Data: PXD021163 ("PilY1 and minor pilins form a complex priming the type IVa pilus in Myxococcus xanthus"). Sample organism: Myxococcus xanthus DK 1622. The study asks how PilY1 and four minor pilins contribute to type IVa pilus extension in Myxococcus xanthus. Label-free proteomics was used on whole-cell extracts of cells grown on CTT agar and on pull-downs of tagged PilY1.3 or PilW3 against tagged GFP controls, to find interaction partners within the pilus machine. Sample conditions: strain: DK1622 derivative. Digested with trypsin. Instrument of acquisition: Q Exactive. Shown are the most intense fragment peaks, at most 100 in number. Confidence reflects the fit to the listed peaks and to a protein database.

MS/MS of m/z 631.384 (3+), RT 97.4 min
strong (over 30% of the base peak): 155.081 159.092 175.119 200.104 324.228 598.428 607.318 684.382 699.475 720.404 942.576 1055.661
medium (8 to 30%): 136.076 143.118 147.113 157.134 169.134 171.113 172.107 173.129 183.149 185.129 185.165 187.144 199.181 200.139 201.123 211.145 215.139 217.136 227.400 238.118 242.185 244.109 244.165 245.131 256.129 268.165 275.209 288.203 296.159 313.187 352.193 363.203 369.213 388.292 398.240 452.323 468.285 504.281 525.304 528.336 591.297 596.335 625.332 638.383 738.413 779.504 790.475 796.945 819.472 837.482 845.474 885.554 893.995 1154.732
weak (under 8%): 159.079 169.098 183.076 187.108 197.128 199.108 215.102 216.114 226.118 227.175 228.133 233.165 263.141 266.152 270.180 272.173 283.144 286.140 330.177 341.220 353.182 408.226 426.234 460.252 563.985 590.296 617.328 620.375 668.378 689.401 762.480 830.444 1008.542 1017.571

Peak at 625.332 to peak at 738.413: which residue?
Measured gap 113.081 versus residue mass 113.084: a match to leucine or isoleucine (L/I).

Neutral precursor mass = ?
It comes to 1891.130 Da, via (m/z − 1.00728) × 3.

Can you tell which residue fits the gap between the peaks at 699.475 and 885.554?
It works out to 186.079, which fits tryptophan (W) (residue mass 186.079).

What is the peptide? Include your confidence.
QALGPTGLVLGWTPLLKK, probability 99%

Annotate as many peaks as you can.
942.576 is y8; 598.428 is y5; 720.404 is b8-H2O; 1055.661 is y9; 159.092 is immonium W; 155.081 is int(GP); 607.318 is b7-H2O; 200.104 is b2; 699.475 is y6; 324.228 is int(PLL); 275.209 is y2; 819.472 is b9-H2O; 147.113 is y1; 172.107 is a2; 296.159 is b3-NH3; 885.554 is y7; 452.323 is int(PLLK); 1154.732 is y10; 171.113 is int(LG); 211.145 is int(PL); 256.129 is int(GPT); 790.475 is y15 2+; 369.213 is int(LGPT); 199.181 is int(LL-CO); 738.413 is b8; 183.149 is int(PL-CO); 388.292 is y3; 157.134 is int(AL-CO); 625.332 is b7; 313.187 is b3; 268.165 is int(LGP); 837.482 is b9; 242.185 is int(LK); 468.285 is int(PTGLV); 238.118 is int(GPT-H2O); 143.118 is int(LG-CO); 528.336 is y9 2+; 185.129 is int(AL); 244.109 is int(GW); 199.108 is int(PT); 270.180 is int(GLV); 227.175 is int(LL); 353.182 is b4-NH3; 216.114 is int(GW-CO); 183.076 is b2-NH3